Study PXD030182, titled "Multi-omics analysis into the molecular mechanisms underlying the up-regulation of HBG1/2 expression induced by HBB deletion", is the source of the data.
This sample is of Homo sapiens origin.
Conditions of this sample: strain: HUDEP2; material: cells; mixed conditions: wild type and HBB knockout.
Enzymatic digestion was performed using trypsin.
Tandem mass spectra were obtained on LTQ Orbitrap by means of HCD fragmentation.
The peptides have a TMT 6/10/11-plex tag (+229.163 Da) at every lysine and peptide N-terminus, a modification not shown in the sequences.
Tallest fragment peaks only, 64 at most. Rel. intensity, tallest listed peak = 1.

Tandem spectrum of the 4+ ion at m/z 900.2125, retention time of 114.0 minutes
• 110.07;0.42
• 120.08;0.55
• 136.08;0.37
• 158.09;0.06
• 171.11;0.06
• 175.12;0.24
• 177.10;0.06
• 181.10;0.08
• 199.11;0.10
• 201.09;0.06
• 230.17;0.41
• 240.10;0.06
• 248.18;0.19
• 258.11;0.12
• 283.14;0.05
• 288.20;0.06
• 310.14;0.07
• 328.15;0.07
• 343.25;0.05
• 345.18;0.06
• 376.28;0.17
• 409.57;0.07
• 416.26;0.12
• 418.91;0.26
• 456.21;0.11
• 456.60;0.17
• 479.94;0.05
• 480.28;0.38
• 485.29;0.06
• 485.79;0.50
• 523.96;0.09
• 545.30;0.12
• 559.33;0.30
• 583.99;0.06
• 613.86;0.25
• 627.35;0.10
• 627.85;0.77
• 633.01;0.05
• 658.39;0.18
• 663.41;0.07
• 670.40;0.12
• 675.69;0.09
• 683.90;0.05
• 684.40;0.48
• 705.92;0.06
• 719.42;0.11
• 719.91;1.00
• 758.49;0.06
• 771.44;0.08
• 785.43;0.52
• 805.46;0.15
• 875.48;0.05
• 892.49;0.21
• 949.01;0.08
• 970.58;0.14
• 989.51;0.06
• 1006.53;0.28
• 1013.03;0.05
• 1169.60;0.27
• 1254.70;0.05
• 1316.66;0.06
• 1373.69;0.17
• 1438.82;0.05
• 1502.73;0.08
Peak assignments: y1 175.12 | y2 288.20 | y3 416.26 | y4 545.30 | y5 658.39 | y6 805.46 | y7 892.49 | y8 1006.53 | y9 1169.60 | y10 1316.66 | y11 1373.69 | y12 1502.73 | b3 758.49 | b5 970.58 | b5^2 485.79 | b6^2 559.33 | b7 1254.70 | b7^2 627.85 | b7^3 418.91 | b8^2 684.40 | b8^3 456.60 | b9 1438.82 | b9^2 719.91 | b9^3 480.28 | b10^2 785.43 | b10^3 523.96 | b13^2 949.01 | b13^3 633.01 | b14^2 1013.03 | b14^3 675.69 | y1-NH3 158.09 | y8-NH3 989.51 | b12-H2O^2 875.48 | internal PT-CO 171.11 | internal PT-H2O 181.10 | internal PT 199.11 | internal AE 201.09 | internal EQ-H2O 240.10 | internal EQ 258.11 | internal PTE-H2O 310.14 | internal PTE 328.15 | internal PTEQ 456.21 | immonium H 110.07 | immonium F 120.08 | immonium Y 136.08 | cleaved tag 230.17
Suggested sequence: GNKPDFHLAMPTEQAEGFYNSFLEQLR, confident
Mass error: +2.3 ppm
Explained intensity: 85%
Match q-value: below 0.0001
Taxon: Homo sapiens
Stretches of unproven order: G1-K3, P4-D5, P11-E13